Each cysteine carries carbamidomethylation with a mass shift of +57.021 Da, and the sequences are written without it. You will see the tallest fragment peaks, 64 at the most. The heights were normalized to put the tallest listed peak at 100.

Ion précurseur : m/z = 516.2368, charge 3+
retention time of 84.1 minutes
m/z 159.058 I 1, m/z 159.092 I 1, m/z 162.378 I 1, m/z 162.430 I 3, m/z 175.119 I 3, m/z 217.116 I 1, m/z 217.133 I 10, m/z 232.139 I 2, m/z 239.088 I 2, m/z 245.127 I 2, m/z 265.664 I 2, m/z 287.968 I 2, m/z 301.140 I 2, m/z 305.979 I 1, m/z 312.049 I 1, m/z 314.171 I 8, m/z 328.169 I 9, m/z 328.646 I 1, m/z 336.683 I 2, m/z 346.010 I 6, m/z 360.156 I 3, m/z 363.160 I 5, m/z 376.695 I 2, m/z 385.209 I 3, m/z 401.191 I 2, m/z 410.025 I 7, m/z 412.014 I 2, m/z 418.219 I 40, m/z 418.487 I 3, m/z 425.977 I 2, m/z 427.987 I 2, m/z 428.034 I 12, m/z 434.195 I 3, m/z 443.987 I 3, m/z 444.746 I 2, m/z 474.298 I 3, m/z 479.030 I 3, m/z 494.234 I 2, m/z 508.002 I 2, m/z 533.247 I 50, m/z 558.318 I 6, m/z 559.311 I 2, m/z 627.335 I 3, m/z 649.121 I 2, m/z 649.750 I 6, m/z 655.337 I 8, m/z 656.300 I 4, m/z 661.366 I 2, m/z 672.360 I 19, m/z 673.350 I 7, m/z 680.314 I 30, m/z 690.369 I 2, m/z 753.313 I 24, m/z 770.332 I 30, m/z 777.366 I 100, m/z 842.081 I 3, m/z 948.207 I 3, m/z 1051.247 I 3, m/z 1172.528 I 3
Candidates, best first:
- KRS(ph)FGNPFDWGR: confident
Monoisotopic mass: 1545.6878 Da
Mass error: +0.5 ppm
Explained intensity: 72%
Bonds covered: 7 of 11
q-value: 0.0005
Precursor neutral mass: 1545.689 Da
Residues the ladder does not order: K1-G5
Identified fragments: {"175.119": "y1 +R", "232.139": "y2 +G", "418.219": "y3 +W", "533.247": "y4 +D", "680.314": "y5 +F", "777.366": "y6 +P", "656.300": "b5", "328.646": "b5^2", "770.332": "b6 +N", "434.195": "b7^2 +P", "401.191": "y3-NH3", "558.318": "b5-H3PO4", "672.360": "b6-H3PO4", "753.313": "b6-NH3", "336.683": "b6-H3PO4^2", "385.209": "b7-H3PO4^2", "217.133": "PF-CO internal", "245.127": "PF internal", "360.156": "PFD internal", "159.092": "W immonium"}

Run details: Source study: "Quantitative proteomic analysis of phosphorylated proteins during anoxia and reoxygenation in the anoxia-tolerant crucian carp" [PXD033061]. Organism: Carassius carassius. The study asks how protein phosphorylation in the brain and liver of the anoxia-tolerant crucian carp changes during anoxia and reoxygenation. Fish were kept 5 days in normoxia, 5 days in anoxia, or 5 days in anoxia followed by 1 day of reoxygenation, and phosphopeptides were quantified label-free. This deposit holds only brain runs. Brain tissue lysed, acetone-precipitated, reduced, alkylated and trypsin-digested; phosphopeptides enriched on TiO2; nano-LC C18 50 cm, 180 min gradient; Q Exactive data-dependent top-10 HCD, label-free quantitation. Sample conditions: material: brain; extract: phosphopeptides (TiO2 enrichment). Digestion protease: trypsin. The instrument was Q Exactive.